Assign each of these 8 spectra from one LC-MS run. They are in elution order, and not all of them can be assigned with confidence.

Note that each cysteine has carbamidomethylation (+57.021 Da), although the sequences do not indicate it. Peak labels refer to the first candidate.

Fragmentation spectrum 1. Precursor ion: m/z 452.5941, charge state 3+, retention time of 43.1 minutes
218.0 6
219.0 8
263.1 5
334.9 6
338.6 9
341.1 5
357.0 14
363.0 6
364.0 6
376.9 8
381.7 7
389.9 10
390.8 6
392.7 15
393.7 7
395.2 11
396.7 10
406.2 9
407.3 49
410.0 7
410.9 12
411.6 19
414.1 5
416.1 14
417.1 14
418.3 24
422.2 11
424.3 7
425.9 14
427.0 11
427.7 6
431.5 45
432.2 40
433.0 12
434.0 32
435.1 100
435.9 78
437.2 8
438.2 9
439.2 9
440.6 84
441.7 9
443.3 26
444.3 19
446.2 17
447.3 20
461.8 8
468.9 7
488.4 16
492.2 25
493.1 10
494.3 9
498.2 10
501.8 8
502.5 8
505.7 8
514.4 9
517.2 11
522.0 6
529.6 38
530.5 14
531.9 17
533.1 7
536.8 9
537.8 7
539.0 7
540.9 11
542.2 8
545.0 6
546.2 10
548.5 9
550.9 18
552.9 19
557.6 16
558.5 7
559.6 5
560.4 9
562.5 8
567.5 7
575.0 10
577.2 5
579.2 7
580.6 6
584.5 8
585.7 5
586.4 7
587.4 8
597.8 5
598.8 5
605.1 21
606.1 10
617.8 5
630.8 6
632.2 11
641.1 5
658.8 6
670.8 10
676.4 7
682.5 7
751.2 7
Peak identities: 751.2 y(6) | 492.2 b(4) | 676.4 b(6) +LA | 338.6 b(6)++ | 540.9 b(9)++ +EFK | 605.1 b(5) or b(10)++ | 493.1 b(4) M+1
Candidate sequences: {"HLQILAEFKEK": 0.80}
Measured neutral mass: 1354.760 Da

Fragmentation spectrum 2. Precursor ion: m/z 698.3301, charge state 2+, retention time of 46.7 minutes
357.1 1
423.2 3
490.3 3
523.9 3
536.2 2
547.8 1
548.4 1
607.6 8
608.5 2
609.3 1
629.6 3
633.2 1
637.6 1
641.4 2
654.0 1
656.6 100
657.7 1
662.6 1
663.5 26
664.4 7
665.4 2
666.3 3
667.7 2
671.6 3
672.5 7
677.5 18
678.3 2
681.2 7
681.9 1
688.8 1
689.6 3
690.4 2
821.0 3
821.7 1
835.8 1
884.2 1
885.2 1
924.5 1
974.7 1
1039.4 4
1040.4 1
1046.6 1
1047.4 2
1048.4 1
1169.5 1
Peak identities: 423.2 y(3) +YIK | 536.2 y(4) +I | 1039.4 y(8) | 1040.4 y(8) M+1
Candidate sequences: {"NNQDCVEIYIK": 0.90}
Molecular formula: C59H94N16O21S
Measured neutral mass: 1394.646 Da

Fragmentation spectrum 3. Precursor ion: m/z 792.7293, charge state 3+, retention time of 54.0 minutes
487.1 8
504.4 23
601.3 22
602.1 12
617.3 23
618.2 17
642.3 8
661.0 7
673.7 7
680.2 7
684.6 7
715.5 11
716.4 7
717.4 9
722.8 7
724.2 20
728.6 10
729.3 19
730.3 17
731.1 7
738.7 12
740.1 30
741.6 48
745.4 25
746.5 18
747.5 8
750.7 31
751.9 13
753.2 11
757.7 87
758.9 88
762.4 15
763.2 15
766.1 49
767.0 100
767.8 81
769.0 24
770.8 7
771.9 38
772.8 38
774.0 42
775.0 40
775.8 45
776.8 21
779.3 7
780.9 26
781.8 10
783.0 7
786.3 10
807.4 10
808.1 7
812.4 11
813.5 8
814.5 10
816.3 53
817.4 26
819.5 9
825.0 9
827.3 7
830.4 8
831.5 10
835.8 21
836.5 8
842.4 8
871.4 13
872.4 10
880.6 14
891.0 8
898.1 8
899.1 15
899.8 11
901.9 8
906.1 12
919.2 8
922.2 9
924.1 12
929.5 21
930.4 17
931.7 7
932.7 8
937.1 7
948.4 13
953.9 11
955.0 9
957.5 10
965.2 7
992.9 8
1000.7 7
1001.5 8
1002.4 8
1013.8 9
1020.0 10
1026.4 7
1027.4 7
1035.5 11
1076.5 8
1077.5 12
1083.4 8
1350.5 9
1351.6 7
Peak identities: 617.3 y(6) | 745.4 y(7) +Q | 929.5 y(9) +LA | 1076.5 y(10) +F | 774.0 y(15)++ | 601.3 b(5) | 729.3 b(6) +K | 830.4 b(7) +T | 1026.4 b(9) +PV | 780.9 b(14)++ | 880.6 b(16)++ +AQ | 937.1 b(17)++ +L | 487.1 y(5)-NH3 | 812.4 b(7)-H2O | 771.9 b(14)-H2O++ | 816.3 y(8) or b(15)++
Candidate sequences: {"RDEAEKTPVGGCFLAQLQSGGR": 0.99}
Molecular formula: C99H162N32O34S
Measured neutral mass: 2375.166 Da

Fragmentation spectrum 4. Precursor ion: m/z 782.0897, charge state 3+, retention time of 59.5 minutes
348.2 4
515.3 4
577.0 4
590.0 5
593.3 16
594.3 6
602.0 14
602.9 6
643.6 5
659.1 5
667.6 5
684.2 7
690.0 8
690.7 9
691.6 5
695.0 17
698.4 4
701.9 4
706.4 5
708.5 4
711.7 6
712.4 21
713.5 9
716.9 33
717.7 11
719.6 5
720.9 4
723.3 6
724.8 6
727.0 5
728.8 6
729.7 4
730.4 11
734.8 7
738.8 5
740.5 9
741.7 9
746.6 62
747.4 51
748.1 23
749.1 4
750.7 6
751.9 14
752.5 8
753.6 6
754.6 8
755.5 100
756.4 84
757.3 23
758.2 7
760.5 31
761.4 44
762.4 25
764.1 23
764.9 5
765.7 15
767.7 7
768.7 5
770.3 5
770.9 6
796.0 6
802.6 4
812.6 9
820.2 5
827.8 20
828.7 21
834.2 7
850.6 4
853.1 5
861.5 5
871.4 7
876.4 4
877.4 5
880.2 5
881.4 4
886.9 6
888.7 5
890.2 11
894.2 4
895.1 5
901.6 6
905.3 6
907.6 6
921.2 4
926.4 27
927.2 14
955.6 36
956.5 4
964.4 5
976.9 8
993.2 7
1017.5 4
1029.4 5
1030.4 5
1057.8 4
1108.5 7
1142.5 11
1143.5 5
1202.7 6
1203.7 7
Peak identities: 593.3 y(5) | 1202.7 y(11) | 602.0 y(11)++ | 730.4 y(21)+++ | 1029.4 b(10) | 1142.5 b(11) +L | 594.3 y(5) M+1 | 1143.5 b(11) M+1
Candidate sequences: {"RAPTCSLDGALPLSAQIPALHR": 0.90}
Molecular formula: C101H170N32O30S
Measured neutral mass: 2343.247 Da

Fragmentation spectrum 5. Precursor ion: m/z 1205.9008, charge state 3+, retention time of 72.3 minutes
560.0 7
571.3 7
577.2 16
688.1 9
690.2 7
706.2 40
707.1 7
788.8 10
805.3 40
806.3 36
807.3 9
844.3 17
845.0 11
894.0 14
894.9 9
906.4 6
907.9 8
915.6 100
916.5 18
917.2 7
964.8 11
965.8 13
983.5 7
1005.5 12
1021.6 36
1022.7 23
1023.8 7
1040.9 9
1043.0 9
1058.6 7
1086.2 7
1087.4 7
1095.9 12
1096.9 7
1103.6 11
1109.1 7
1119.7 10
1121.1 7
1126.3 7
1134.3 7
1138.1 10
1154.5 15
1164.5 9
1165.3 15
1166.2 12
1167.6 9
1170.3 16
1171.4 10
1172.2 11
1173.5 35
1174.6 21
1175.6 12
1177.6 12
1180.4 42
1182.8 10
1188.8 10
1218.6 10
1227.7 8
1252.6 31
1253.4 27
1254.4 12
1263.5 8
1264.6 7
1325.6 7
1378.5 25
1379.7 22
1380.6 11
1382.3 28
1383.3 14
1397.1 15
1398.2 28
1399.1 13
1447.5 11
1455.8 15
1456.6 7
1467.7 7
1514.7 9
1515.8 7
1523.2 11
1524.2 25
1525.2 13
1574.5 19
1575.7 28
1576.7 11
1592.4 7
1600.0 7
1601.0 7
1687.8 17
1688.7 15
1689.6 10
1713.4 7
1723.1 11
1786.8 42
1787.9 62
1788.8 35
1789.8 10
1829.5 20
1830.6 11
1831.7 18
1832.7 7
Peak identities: 577.2 y(4) | 706.2 y(5) +E | 805.3 y(6) +V | 1005.5 y(8) +TV | 1165.3 y(9) +C | 1252.6 y(10) +S | 1467.7 y(13) +GSA | 1829.5 y(16) +SCD | 915.6 y(16)++ | 964.8 y(17)++ +V | 1021.6 y(18)++ +L | 1119.7 y(20)++ +PV | 1382.3 y(25)++ | 1523.2 y(28)++ +GPK | 1058.6 y(29)+++ +Q | 571.3 b(5) | 1263.5 b(12) | 1378.5 b(13) +D | 1574.5 b(15) +PV | 1687.8 b(16) +L | 844.3 b(16)++ | 1786.8 b(17) +V | 894.0 b(17)++ | 1103.6 b(21)++ | 1182.8 b(23)++ +SA | 1455.8 b(28)++ | 1600.0 b(30)++ +EC | 688.1 y(5)-H2O | 906.4 y(16)-H2O++ | 1138.1 b(22)-H2O++ | 1173.5 b(23)-H2O++ | 1397.1 b(27)-H2O++ | 1166.2 y(9) M+1 | 1253.4 y(10) M+1 | 1264.6 b(12) M+1 | 1379.7 b(13) M+1 | 1688.7 b(16) M+1 | 1830.6 y(16) M+1
Candidate sequences: {"[-17.0265]-QAFLQGPKPGQQDPVLVSCDGSASCTVVECELR": 0.99}
Molecular formula: C152H243N43O53S3
Measured neutral mass: 3614.681 Da

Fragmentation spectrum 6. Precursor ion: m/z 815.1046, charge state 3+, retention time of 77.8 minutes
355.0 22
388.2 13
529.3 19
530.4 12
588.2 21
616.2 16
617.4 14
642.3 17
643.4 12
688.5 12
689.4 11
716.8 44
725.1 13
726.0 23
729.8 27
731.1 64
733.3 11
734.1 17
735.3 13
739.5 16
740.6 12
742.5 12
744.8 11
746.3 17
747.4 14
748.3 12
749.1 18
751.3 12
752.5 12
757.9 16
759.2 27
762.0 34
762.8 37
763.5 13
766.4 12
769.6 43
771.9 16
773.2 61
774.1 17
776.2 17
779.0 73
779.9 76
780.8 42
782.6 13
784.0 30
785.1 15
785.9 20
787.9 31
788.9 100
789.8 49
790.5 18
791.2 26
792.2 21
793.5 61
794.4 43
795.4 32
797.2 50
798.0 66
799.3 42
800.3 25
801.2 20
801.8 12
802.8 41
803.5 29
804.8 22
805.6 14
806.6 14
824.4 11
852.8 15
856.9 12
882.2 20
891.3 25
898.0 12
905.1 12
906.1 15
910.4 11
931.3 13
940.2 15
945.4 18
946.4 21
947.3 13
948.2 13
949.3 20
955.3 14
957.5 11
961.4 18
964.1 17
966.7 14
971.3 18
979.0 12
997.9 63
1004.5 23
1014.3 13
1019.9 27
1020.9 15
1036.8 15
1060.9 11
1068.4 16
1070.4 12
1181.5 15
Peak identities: 945.4 y(9) | 688.5 y(13)++ | 1036.8 y(19)++ | 955.3 b(8) | 1068.4 b(9) +I | 588.2 b(5)-H2O
Candidate sequences: {"RSQAYADYIGFILTLNEGVKGK": 0.90}
Molecular formula: C111H175N29O33
Measured neutral mass: 2442.292 Da

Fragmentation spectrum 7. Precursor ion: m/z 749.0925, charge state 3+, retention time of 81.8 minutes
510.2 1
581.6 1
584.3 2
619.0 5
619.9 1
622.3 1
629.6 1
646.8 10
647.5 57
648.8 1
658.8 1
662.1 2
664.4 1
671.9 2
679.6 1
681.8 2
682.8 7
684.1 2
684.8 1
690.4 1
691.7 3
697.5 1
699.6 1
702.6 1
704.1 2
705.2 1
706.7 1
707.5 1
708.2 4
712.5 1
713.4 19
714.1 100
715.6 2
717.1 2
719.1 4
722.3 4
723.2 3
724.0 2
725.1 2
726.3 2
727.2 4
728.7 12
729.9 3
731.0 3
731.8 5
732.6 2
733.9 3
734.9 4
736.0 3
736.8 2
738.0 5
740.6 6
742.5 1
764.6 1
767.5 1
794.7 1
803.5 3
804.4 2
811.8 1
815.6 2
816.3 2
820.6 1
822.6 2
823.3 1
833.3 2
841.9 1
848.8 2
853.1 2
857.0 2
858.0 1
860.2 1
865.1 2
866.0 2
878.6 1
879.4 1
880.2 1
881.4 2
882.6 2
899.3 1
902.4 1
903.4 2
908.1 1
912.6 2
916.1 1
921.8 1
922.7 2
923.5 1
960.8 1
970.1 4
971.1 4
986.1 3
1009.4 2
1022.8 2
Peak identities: 912.6 y(9) | 619.0 y(12)++ +PVQ | 803.5 y(15)++ +LQQ | 881.4 b(7)
Candidate sequences: {"YYLSLLQQPVQQSLLLGGPK": 0.90}
Molecular formula: C105H169N25O29
Measured neutral mass: 2244.256 Da

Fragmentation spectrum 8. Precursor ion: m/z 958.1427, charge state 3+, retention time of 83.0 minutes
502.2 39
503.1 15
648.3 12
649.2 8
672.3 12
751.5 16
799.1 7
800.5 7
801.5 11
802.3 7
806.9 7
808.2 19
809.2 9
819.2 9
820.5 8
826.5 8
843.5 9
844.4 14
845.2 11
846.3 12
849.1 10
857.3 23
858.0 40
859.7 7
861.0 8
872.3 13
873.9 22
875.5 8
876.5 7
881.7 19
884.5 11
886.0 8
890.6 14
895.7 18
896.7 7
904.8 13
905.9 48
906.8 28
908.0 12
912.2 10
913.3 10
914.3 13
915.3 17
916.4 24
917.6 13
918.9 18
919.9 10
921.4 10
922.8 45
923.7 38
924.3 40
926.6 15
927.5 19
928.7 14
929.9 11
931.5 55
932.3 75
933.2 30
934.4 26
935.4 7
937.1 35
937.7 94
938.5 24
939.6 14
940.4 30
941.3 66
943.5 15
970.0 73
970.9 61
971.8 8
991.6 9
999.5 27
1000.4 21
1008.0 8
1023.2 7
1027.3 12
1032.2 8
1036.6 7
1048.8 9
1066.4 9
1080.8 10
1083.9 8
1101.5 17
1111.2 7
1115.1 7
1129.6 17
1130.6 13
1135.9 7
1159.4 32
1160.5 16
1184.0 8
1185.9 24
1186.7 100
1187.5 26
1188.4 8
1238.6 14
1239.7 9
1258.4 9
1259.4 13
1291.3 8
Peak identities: 502.2 y(4) | 672.3 y(6) +GL | 801.5 y(7) +E | 999.5 y(9) +PT | 1159.4 y(10) +C | 1258.4 y(11) +V | 751.5 b(14)++ | 808.2 b(15)++ +L | 857.3 b(16)++ +V | 937.7 b(17)++ +C | 1036.6 b(19)++ +PT | 1129.6 b(21)++ +EG | 872.3 b(7)-H2O | 503.1 y(4) M+1 | 802.3 y(7) M+1 | 1000.4 y(9) M+1 | 1160.5 y(10) M+1
Candidate sequences: {"GHAQYFWGEGAALLLVCPTEGLPETR": 0.90}
Molecular formula: C130H194N34O38S
Measured neutral mass: 2871.406 Da

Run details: The protein sample was treated with trypsin for digestion. Fragmentation: CID. Fragment masses are of low resolution, good to about 0.5 m/z.